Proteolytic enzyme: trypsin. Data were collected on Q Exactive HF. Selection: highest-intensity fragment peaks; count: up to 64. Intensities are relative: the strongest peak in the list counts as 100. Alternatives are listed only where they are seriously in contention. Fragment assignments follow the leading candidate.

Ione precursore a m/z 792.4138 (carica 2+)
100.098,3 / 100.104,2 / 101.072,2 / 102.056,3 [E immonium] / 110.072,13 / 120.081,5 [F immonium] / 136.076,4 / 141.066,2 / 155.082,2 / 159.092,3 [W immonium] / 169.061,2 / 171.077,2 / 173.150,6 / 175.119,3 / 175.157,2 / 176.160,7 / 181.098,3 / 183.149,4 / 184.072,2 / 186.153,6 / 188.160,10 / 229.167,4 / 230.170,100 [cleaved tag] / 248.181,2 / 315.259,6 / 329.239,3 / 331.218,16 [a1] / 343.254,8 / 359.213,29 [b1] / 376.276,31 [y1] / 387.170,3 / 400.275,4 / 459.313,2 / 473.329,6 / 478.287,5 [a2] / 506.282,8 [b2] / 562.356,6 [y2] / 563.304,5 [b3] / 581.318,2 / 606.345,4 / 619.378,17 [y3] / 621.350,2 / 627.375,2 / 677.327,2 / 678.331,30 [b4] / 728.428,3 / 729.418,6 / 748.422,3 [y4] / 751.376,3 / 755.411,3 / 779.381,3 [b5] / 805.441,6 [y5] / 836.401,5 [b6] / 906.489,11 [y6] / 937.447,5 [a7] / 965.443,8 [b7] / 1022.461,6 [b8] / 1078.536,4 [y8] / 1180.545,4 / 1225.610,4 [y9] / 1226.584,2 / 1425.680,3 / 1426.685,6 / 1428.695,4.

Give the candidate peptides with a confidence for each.
(+229.16)-EFGDTGEGWK(+229.16), 99%

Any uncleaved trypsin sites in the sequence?
No missed sites.

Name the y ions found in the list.
y1, y2, y3, y4, y5, y6, y8 and y9.

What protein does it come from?
Nucleobindin-1 (Nucb1, Q02819), residues 324 to 333.

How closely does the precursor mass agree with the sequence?
m/z calculated: 792.4089. Resulting error: +6.1 ppm.